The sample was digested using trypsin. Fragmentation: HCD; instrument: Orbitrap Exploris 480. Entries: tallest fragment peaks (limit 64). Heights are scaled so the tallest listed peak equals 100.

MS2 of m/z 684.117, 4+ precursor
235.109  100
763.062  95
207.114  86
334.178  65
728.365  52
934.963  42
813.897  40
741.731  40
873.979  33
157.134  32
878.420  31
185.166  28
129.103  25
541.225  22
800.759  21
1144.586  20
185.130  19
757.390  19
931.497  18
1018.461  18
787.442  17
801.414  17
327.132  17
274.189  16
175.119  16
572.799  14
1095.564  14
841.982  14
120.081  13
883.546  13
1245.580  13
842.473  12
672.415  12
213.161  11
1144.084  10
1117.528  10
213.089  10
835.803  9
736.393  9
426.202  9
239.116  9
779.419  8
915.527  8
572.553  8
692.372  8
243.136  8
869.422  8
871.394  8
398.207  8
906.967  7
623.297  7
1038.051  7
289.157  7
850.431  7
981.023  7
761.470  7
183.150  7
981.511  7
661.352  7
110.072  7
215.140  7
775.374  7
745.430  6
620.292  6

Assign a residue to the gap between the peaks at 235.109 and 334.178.
The match is valine (V): gap 99.069, residue mass 99.068.

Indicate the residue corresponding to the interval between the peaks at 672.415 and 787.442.
The residue mass of aspartate (D) is 115.027, which matches the gap of 115.027.

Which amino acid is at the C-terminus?
That is arginine (R).

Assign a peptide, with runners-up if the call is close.
SFVLPDNVDPTKVTASM[Oxidation]KDGVLEVR (0.99)

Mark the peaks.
[(175.119, "y1"), (274.189, "y2"), (672.415, "y6"), (787.442, "y7"), (915.527, "y8"), (661.352, "y12++"), (873.979, "y16++"), (931.497, "y17++"), (981.023, "y18++"), (1038.051, "y19++"), (692.372, "y19+++"), (1095.564, "y20++"), (1144.084, "y21++"), (763.062, "y21+++"), (800.759, "y22+++"), (235.109, "b2"), (334.178, "b3"), (757.390, "b14++"), (841.982, "y16-CH4SO++"), (207.114, "a2"), (185.166, "internal-VL-CO"), (213.089, "internal-PD"), (213.161, "internal-VL"), (215.140, "internal-LE-CO"), (243.136, "internal-LE"), (327.132, "internal-PDN"), (426.202, "internal-PDNV"), (541.225, "internal-PDNVD"), (120.081, "Imm-F"), (1144.586, "y21++ isotope")]
Probable co-eluting peptide: AILEGNPIQVFNHGQMER, 3+, precursor 685.02. Ions: b2 185.130, y7 871.394, y8 1018.461, y9 1117.528, y10 1245.580